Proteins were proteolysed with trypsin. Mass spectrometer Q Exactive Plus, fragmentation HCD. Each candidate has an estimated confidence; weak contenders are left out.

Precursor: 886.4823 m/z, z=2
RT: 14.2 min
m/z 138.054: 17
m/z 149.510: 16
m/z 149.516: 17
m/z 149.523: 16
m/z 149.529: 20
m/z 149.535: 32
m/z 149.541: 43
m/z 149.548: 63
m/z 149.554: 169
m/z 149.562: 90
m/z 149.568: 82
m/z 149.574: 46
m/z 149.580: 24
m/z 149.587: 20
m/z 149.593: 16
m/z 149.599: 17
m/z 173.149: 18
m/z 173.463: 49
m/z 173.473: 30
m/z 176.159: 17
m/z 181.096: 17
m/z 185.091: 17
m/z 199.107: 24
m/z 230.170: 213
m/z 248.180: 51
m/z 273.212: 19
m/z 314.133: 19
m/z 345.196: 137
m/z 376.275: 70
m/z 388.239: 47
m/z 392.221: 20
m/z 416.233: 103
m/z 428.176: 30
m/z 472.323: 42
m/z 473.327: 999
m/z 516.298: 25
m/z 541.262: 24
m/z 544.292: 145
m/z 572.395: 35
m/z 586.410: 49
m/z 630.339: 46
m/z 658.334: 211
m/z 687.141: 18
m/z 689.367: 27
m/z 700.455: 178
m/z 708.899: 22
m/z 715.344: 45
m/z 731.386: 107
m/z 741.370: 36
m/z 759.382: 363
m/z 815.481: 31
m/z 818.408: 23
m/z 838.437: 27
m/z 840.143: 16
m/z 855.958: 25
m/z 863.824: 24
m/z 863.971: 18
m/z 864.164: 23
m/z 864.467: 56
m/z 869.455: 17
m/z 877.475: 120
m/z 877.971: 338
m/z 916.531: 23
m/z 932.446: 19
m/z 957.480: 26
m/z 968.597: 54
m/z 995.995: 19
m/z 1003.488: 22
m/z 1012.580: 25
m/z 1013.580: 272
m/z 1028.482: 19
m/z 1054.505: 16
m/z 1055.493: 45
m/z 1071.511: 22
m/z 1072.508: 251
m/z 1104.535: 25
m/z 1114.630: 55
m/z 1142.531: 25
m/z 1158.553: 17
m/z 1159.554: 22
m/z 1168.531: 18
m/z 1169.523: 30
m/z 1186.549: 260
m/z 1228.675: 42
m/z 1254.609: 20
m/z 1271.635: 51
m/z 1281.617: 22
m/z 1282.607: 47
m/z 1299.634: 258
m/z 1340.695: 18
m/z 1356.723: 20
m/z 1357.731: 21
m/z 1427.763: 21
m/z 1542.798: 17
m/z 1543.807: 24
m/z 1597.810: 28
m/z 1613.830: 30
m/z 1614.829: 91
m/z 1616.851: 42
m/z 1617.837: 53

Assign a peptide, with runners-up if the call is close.
[+229.1629]-DAQNTPTDNIPK[+229.1629]
How sure: near certain, 99%
Other possibilities: none close

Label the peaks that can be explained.
181.096: internal TP-H2O, 199.107: internal TP, 230.170: tag ion, 314.133: internal PTD, 345.196: b1, 376.275: y1, 388.239: a2, 416.233: b2, 428.176: internal PTDN, 473.327: y2, 516.298: a3, 541.262: internal PTDNI, 544.292: b3, 586.410: y3, 630.339: a4, 658.334: b4, 700.455: y4, 731.386: a5, 741.370: b5-H2O, 759.382: b5, 815.481: y5, 877.475: precursor-H2O²⁺, 877.971: precursor-NH3²⁺, 916.531: y6, 957.480: b7, 1013.580: y7, 1054.505: b8-H2O, 1072.508: b8, 1114.630: y8, 1158.553: a9, 1159.554: a9+i, 1168.531: b9-H2O, 1169.523: b9-NH3, 1186.549: b9, 1228.675: y9, 1271.635: a10, 1281.617: b10-H2O, 1282.607: b10-NH3, 1299.634: b10, 1356.723: y10, 1357.731: y10+i, 1427.763: y11

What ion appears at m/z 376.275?
The ion y1 gives the peak at m/z 376.275; it corresponds to the last residue (K), charge 1+.

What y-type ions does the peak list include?
y1, y2, y3, y4, y5, y6, y7, y8, y9, y10 and y11.

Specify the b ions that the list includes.
b1, b2, b3, b4, b5, b7, b8, b9 and b10.